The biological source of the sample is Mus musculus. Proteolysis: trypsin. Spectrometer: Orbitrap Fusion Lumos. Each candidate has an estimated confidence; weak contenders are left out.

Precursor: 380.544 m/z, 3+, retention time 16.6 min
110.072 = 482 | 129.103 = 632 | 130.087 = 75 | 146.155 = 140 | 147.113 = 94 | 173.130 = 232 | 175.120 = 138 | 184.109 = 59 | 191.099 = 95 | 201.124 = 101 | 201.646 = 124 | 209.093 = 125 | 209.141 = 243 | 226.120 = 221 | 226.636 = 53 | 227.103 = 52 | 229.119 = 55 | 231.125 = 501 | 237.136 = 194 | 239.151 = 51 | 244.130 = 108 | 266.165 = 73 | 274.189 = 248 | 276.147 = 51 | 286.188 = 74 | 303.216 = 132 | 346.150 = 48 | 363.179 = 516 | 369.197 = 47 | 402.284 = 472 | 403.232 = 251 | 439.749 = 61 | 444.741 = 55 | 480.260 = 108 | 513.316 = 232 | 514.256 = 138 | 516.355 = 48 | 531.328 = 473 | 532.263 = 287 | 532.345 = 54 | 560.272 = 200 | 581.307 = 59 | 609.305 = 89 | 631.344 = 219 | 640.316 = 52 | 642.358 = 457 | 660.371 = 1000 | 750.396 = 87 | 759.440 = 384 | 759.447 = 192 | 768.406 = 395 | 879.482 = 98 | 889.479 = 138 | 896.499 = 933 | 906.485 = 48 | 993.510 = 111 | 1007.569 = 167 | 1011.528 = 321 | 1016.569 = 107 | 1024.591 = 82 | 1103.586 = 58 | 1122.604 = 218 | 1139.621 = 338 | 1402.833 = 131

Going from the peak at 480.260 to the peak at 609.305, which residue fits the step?
Measured gap 129.045 versus residue mass 129.043: a match to glutamate (E).

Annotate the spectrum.
y1 +K at 147.113; y2 +R at 303.216; y3 +V at 402.284; y3++ at 201.646; y4 +E at 531.328; y4++ at 266.165; y5 +E at 660.371; y6 +V at 759.440; y7 +H at 896.499; y8 +K at 1024.591; b2 +DK at 244.130; b3++ +H at 191.099; b4 +V at 480.260; b5 +E at 609.305; b8 +EVR at 993.510; y1-H2O at 129.103; y1-NH3 at 130.087; y2-NH3 at 286.188; y4-H2O at 513.316; y5-H2O at 642.358; y7-H2O++ at 439.749; y8-NH3 at 1007.569; b2-H2O at 226.120; b2-NH3 at 227.103; b3-H2O at 363.179; a5 at 581.307; prec at 1139.621; int(VE-CO) at 201.124; int(HV-CO) at 209.141; int(VE) at 229.119; int(HV) at 237.136; immonium H at 110.072

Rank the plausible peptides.
* DKHVEEVRK	99%

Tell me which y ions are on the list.
y1, y2, y3, y4, y5, y6, y7 and y8.

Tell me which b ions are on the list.
b2, b3, b4, b5 and b8.

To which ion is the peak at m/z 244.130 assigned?
For m/z 244.130, the assignment is b2: the first 2 residues (DK), charge 1+.